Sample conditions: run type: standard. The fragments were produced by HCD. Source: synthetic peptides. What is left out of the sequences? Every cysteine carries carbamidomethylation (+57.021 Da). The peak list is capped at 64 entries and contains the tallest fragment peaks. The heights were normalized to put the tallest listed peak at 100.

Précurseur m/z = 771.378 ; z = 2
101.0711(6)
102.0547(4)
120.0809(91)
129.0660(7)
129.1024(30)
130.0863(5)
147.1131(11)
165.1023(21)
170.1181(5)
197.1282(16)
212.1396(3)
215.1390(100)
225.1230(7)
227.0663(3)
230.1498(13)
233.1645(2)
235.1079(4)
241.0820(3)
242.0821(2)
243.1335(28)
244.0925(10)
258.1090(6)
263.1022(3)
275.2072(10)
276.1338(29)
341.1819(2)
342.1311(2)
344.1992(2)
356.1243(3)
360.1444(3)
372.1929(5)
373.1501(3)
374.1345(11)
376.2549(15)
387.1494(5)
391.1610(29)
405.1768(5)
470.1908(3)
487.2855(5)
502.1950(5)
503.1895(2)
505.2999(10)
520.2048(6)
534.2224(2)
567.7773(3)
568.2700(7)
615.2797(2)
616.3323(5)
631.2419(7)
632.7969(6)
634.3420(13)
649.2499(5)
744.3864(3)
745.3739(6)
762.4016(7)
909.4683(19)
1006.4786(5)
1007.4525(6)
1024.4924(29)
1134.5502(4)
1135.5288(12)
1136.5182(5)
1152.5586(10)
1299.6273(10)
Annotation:
| m/z | ion |
|---|---|
| 101.0711 | Q immonium |
| 102.0547 | a1 |
| 120.0809 | F immonium |
| 129.1024 | y1-H2O |
| 130.0863 | y1-NH3 |
| 147.1131 | y1 |
| 212.1396 | int. TK-H2O |
| 215.1390 | a2 |
| 225.1230 | b2-H2O |
| 230.1498 | int. TK |
| 235.1079 | int. DF-CO |
| 243.1335 | b2 |
| 244.0925 | int. QD |
| 258.1090 | int. QE |
| 263.1022 | int. DF |
| 275.2072 | y2 |
| 276.1338 | int. FQ |
| 372.1929 | b3-H2O |
| 376.2549 | y3 |
| 387.1494 | int. QEE |
| 391.1610 | int. FQD |
| 405.1768 | int. FQE |
| 487.2855 | y4-H2O |
| 505.2999 | y4 |
| 520.2048 | int. DFQE |
| 534.2224 | int. FQEE |
| 567.7773 | y9-H2O++ |
| 568.2700 | y9-NH3++ |
| 615.2797 | b5-H2O |
| 616.3323 | y5-H2O |
| 634.3420 | y5 |
| 744.3864 | y6-H2O |
| 745.3739 | y6-NH3 |
| 762.4016 | y6 |
| 909.4683 | y7 |
| 1006.4786 | y8-H2O |
| 1007.4525 | y8-NH3 |
| 1024.4924 | y8 |
| 1134.5502 | y9-H2O |
| 1135.5288 | y9-NH3 |
| 1152.5586 | y9 |
| 1299.6273 | y10 |
Putative IDs:
- EIFQDFQEETKK - 0.99
Elemental formula: C69H104N16O24
Monoisotopic mass: 1540.7409 Da
Share of listed intensity explained: 83%
Bonds covered: 10 of 11
Stretches of unproven order: E1-I2